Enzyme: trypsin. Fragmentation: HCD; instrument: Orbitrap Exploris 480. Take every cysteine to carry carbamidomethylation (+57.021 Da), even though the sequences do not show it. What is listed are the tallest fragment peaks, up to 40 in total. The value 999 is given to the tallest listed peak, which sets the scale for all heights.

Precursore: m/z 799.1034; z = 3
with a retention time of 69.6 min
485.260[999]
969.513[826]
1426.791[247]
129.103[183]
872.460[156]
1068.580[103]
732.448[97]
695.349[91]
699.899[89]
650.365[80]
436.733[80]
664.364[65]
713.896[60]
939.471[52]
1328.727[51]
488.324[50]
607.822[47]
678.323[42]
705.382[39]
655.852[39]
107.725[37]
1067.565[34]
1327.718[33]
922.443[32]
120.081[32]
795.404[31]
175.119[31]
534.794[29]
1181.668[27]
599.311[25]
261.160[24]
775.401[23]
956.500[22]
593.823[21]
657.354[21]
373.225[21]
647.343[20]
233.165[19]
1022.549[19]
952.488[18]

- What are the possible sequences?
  {"(-17.03)-QIKNNNPFKFLVPPQESQKR": 0.99}

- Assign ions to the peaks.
  120.081 is immonium F | 175.119 is y1+ | 233.165 is internal-FL-CO | 261.160 is internal-FL | 373.225 is internal-PFK | 436.733 is y7++ | 485.260 is y8++ | 488.324 is internal-KFLV | 534.794 is y9++ | 599.311 is b10-NH3++ | 607.822 is b10++ | 647.343 is y5+ | 655.852 is b11-NH3++ | 664.364 is b11++ | 678.323 is b6-NH3+ | 695.349 is b6+ | 705.382 is b12-NH3++ | 713.896 is b12++ | 732.448 is internal-PFKFLV | 775.401 is y6+ | 872.460 is y7+ | 922.443 is b8-NH3+ | 939.471 is b8+ | 952.488 is y8-NH3+ | 956.500 is y16-NH3++ | 969.513 is y8+ | 1067.565 is b9+ | 1068.580 is y9+ | 1181.668 is y10+ | 1327.718 is b11+ | 1328.727 is y11+ | 1426.791 is b12+